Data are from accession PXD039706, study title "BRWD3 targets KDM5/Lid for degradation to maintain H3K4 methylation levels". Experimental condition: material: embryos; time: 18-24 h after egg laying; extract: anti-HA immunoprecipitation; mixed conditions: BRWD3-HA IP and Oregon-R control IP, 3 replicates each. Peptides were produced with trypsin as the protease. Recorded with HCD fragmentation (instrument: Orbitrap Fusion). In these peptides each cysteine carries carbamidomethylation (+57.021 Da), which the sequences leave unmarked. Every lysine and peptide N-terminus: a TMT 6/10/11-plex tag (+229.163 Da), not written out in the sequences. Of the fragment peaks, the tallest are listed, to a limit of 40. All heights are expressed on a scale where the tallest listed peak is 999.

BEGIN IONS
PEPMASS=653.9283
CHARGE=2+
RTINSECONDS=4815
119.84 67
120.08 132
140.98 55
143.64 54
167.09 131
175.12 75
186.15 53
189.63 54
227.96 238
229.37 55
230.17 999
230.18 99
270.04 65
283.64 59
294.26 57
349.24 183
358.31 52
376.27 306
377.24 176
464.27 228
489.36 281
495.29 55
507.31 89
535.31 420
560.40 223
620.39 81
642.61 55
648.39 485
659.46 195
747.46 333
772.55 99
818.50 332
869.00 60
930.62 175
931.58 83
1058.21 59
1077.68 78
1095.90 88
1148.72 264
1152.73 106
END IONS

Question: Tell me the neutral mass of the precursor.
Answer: The neutral mass is 1305.842 Da, from (m/z − 1.00728) × 2.

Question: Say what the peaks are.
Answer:
- 376.27: y1 +K
- 489.36: y2 +L
- 560.40: y3 +A
- 659.46: y4 +V
- 772.55: y5 +L
- 930.62: y7 +SA
- 377.24: b1 +F
- 464.27: b2 +S
- 535.31: b3 +A
- 648.39: b4 +L
- 747.46: b5 +V
- 818.50: b6 +A
- 931.58: b7 +L
- 349.24: a1
- 507.31: a3
- 620.39: a4
- 120.08: imm. F
- 230.17: tag ion

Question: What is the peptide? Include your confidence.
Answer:
#1 FSALVALK | very strong